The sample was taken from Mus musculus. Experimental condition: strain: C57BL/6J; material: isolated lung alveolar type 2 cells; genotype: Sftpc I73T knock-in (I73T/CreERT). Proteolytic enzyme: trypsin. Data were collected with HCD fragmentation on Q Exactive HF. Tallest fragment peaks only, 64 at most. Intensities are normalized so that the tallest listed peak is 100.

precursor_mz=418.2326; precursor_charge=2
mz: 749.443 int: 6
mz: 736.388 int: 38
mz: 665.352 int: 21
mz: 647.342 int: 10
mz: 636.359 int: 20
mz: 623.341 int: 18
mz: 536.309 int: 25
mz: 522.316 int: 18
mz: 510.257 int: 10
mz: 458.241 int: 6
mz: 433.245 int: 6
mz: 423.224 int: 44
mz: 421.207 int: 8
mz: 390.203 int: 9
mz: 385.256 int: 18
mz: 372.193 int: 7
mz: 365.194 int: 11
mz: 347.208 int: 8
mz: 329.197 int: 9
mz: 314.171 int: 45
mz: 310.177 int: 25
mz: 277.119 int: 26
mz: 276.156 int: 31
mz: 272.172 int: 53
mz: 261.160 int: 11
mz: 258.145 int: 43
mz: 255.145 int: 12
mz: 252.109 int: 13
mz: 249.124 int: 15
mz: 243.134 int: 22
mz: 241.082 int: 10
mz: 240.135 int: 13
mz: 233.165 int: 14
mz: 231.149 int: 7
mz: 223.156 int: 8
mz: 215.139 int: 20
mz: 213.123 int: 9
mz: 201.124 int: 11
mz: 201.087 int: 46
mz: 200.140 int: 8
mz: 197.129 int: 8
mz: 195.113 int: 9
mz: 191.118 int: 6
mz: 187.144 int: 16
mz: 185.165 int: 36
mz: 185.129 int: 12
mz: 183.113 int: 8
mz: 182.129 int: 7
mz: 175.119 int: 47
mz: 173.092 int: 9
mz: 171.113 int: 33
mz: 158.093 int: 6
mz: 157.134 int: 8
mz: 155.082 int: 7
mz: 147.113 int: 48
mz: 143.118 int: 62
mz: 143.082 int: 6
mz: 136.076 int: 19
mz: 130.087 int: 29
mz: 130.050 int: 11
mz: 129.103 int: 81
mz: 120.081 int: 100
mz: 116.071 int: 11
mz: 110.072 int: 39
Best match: VAELFEK
Certainty: 0.99
Other possibilities: -
Modified residues: none; Mass error: +2.3 ppm; Explained intensity: 46%; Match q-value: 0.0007; From protein: Sorting nexin-5 (Snx5, Q9D8U8); Protein positions: 269-275; Measured neutral mass: 834.451 Da; Order not fixed by the main ion series: none
Marked peaks: 147.113 = y(1) | 276.156 = y(2) | 423.224 = y(3) | 536.309 = y(4) | 665.352 = y(5) | 736.388 = y(6) | 171.113 = b(2) | 129.103 = y(1)-H2O | 130.087 = y(1)-NH3 | 258.145 = y(2)-H2O | 647.342 = y(5)-H2O | 143.118 = a(2) | 314.171 = int. AEL | 372.193 = int. ELF-H2O | 390.203 = int. ELF | 120.081 = imm. F